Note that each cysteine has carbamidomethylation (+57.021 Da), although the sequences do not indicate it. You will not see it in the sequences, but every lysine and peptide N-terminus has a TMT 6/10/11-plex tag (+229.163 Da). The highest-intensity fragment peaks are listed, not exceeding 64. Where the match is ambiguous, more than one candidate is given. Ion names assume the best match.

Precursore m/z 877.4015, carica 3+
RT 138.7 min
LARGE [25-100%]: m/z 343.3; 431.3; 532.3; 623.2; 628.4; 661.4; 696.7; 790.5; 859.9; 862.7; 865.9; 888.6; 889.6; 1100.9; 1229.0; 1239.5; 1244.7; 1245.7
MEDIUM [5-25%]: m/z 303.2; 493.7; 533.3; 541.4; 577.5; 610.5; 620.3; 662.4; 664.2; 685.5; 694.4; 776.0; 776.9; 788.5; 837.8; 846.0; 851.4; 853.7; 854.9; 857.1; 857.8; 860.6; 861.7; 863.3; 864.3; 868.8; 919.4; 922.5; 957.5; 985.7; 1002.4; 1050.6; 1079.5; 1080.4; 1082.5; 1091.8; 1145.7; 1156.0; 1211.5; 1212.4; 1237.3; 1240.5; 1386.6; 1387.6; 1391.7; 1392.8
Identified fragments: [(303.2, "y2"), (343.3, "b1"), (431.3, "y3"), (532.3, "y4"), (533.3, "y4 M+1"), (541.4, "b3"), (620.3, "y9++"), (623.2, "b9++"), (628.4, "b4"), (661.4, "y5"), (662.4, "y5 M+1"), (696.7, "b10++"), (790.5, "y6"), (860.6, "a6"), (888.6, "b6"), (889.6, "b6 M+1"), (919.4, "y7"), (1079.5, "y8"), (1145.7, "b8"), (1239.5, "y9"), (1240.5, "y9 M+1"), (1244.7, "b9"), (1386.6, "y10"), (1387.6, "y10 M+1"), (1391.7, "b10"), (1392.8, "b10 M+1")]
Suggested sequence: LPTSPYPCVFCCEEETQQR (prob. 99%)
Mods: only the fixed ones
Mass error: +0.5 ppm
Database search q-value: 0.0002
Organism: Homo sapiens
Residues whose order the peaks leave open: P2-T3, P5-Y6, P7-C8, Q18-R19

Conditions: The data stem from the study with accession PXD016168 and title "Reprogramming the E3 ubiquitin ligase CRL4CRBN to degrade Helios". Sample source (organism): Homo sapiens. Sample conditions: run type: fraction series; strain: Jurkat; material: cells; health: T-cell acute lymphoblastic leukemia cell line; time: 4 hours; tmt channels: vehicle (DMSO) x3, ALV1 1 µM, ALV2 1 µM; fraction: 24. Proteolytic enzyme: trypsin. Precursors were fragmented using CID; instrument: Orbitrap Fusion Lumos. MS2 resolution: low (0.5 m/z tolerance).